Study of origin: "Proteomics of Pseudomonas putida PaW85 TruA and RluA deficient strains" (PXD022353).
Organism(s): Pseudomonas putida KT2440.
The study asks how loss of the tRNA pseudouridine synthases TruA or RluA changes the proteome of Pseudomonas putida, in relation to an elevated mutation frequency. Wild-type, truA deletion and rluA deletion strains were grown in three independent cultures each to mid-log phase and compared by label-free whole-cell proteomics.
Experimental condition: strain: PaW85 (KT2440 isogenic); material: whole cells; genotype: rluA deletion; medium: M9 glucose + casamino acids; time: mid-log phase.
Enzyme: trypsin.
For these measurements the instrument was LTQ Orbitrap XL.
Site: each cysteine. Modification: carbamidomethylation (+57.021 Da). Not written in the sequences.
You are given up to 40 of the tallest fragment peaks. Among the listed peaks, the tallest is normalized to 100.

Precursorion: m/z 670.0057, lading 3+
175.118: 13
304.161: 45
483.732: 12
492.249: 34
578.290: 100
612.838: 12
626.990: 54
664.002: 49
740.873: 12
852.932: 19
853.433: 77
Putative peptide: ELREPLDATPPAEREER (confidence 90%)
Modifications: none; Chemical formula: C84H138N26O31; Matched intensity: 97%; Backbone bonds with an ion: 6 of 16; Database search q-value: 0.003; Source protein: Ribonuclease E (rne, Q88LM4); Protein's organism: Pseudomonas putida; Residues whose order the peaks leave open: L2-E4, P5-D7, A8-T9, P10-E15
Assignments:
175.118: 13 [y(1)]
304.161: 45 [y(2)]
483.732: 12 [y(8)-NH3++]
492.249: 34 [y(8)++]
578.290: 100 [y(10)++]
612.838: 12 [?]
626.990: 54 [y(16)+++]
664.002: 49 [parent-H2O+++]
740.873: 12 [y(13)++]
852.932: 19 [b(15)++]
853.433: 77 [b(7)]